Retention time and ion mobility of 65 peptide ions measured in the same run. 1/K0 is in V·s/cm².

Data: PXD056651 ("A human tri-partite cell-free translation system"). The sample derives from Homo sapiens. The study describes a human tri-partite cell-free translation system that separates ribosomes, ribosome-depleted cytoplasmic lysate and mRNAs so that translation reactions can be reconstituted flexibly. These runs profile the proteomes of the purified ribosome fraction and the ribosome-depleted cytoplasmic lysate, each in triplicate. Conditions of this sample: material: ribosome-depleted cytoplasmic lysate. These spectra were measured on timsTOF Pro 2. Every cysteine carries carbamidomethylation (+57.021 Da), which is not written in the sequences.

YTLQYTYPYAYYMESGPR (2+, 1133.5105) RT 87.5 min; 1/K0 = 1.236
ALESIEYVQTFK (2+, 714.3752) RT 71.9 min; 1/K0 = 1.010
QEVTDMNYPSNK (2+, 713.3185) RT 31.5 min; 1/K0 = 0.962
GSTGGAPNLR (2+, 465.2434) RT 17.4 min; 1/K0 = 0.774
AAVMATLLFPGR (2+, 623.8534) RT 89.8 min; 1/K0 = 0.989
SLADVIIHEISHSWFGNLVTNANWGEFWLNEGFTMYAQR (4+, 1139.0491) RT 106.1 min; 1/K0 = 1.031
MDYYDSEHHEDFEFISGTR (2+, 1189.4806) RT 63.9 min; 1/K0 = 1.208
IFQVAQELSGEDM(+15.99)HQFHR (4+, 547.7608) RT 59.1 min; 1/K0 = 0.808
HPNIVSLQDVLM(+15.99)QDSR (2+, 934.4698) RT 74.4 min; 1/K0 = 1.115
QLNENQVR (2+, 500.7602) RT 14.2 min; 1/K0 = 0.834
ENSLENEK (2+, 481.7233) RT 10.5 min; 1/K0 = 0.787
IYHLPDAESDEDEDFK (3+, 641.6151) RT 54.9 min; 1/K0 = 0.868
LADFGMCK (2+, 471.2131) RT 41.6 min; 1/K0 = 0.781
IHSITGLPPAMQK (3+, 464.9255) RT 50.5 min; 1/K0 = 0.760
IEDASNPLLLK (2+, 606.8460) RT 62.4 min; 1/K0 = 0.914
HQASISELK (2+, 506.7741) RT 18.7 min; 1/K0 = 0.852
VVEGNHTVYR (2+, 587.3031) RT 13.8 min; 1/K0 = 0.904
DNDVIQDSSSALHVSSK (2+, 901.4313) RT 49.7 min; 1/K0 = 1.089
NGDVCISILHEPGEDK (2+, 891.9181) RT 58.8 min; 1/K0 = 1.071
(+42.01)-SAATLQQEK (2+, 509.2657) RT 30.0 min; 1/K0 = 0.835
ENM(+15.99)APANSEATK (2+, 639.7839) RT 9.5 min; 1/K0 = 0.887
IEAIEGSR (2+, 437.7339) RT 20.6 min; 1/K0 = 0.796
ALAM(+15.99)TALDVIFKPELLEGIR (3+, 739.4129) RT 104.4 min; 1/K0 = 0.914
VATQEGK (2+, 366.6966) RT 4.7 min; 1/K0 = 0.714
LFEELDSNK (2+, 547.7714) RT 40.3 min; 1/K0 = 0.847
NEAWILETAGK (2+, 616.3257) RT 65.6 min; 1/K0 = 0.910
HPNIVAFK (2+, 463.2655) RT 33.8 min; 1/K0 = 0.802
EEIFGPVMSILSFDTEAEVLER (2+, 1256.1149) RT 105.5 min; 1/K0 = 1.324
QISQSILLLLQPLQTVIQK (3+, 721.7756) RT 105.4 min; 1/K0 = 0.981
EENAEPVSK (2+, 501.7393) RT 10.5 min; 1/K0 = 0.801
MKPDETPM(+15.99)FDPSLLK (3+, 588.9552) RT 68.3 min; 1/K0 = 0.781
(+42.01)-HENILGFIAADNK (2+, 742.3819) RT 87.6 min; 1/K0 = 1.026
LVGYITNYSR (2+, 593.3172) RT 51.6 min; 1/K0 = 0.911
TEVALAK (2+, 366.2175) RT 20.6 min; 1/K0 = 0.737
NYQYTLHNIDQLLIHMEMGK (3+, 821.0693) RT 99.9 min; 1/K0 = 1.012
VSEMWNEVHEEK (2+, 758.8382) RT 38.4 min; 1/K0 = 1.041
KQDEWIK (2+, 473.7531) RT 19.2 min; 1/K0 = 0.811
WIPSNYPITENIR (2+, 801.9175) RT 74.8 min; 1/K0 = 1.030
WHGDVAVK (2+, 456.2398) RT 19.5 min; 1/K0 = 0.833
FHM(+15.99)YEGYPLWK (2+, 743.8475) RT 60.5 min; 1/K0 = 1.005
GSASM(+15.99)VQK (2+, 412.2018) RT 7.4 min; 1/K0 = 0.734
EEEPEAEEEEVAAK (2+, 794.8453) RT 30.7 min; 1/K0 = 1.025
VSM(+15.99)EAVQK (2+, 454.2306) RT 10.0 min; 1/K0 = 0.777
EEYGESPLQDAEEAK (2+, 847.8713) RT 48.2 min; 1/K0 = 1.056
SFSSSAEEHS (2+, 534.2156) RT 13.9 min; 1/K0 = 0.820
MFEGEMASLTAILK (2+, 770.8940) RT 104.1 min; 1/K0 = 1.106
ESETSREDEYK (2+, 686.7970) RT 9.6 min; 1/K0 = 0.928
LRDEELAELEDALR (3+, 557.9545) RT 79.4 min; 1/K0 = 0.864
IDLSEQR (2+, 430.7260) RT 24.4 min; 1/K0 = 0.763
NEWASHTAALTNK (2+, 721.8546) RT 30.9 min; 1/K0 = 0.997
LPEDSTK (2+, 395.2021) RT 10.9 min; 1/K0 = 0.713
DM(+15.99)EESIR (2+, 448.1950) RT 13.7 min; 1/K0 = 0.795
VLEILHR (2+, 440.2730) RT 42.5 min; 1/K0 = 0.794
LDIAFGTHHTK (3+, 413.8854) RT 35.0 min; 1/K0 = 0.717
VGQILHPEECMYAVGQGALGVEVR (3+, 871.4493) RT 81.6 min; 1/K0 = 1.092
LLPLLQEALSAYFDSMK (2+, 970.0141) RT 106.0 min; 1/K0 = 1.161
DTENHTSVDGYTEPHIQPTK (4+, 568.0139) RT 38.5 min; 1/K0 = 0.834
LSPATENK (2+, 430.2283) RT 10.8 min; 1/K0 = 0.754
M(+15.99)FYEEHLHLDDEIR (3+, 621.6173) RT 57.9 min; 1/K0 = 0.861
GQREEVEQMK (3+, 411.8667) RT 12.2 min; 1/K0 = 0.725
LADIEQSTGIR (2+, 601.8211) RT 44.1 min; 1/K0 = 0.873
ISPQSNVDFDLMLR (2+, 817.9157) RT 86.6 min; 1/K0 = 1.060
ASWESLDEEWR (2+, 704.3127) RT 71.3 min; 1/K0 = 0.987
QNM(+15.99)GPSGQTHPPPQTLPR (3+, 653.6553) RT 27.9 min; 1/K0 = 0.870
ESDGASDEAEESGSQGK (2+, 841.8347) RT 9.7 min; 1/K0 = 1.001